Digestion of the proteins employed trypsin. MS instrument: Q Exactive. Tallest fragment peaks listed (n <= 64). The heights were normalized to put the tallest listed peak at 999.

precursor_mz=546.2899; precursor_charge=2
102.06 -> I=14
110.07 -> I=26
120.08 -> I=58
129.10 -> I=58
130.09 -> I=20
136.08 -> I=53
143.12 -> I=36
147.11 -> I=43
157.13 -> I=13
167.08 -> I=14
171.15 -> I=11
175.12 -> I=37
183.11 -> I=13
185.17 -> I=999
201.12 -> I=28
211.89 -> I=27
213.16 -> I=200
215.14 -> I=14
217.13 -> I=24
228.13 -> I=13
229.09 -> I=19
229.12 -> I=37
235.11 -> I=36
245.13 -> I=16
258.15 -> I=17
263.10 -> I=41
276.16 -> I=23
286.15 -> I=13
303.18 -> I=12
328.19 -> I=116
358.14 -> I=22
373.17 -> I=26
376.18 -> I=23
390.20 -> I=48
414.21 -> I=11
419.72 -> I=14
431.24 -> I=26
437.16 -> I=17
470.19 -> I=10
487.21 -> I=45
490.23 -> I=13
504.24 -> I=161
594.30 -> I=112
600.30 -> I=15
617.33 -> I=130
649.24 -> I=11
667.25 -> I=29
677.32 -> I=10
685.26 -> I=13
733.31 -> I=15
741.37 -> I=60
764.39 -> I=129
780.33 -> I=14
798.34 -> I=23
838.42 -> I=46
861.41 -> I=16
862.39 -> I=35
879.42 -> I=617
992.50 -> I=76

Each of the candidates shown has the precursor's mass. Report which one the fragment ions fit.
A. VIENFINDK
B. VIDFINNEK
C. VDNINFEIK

Option: B; peptide: VIDFINNEK. Matched b and y ions: 5 for A, 10 for B and 2 for C.

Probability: 99%
Peak annotations: {"102.06": "imm(E)", "120.08": "imm(F)", "129.10": "y1-H2O", "130.09": "y1-NH3", "147.11": "y1", "185.17": "a2", "201.12": "internal ID-CO", "213.16": "b2", "228.13": "internal IN", "229.09": "internal NN", "229.12": "internal ID", "235.11": "internal DF-CO", "258.15": "y2-H2O", "263.10": "internal DF", "276.16": "y2", "328.19": "b3", "358.14": "internal NNE", "373.17": "y3-NH3", "376.18": "internal IDF", "390.20": "y3", "487.21": "y4-NH3", "490.23": "internal DFIN", "504.24": "y4", "600.30": "y5-NH3", "617.33": "y5", "764.39": "y6", "861.41": "y7-H2O", "862.39": "y7-NH3", "879.42": "y7", "992.50": "y8"}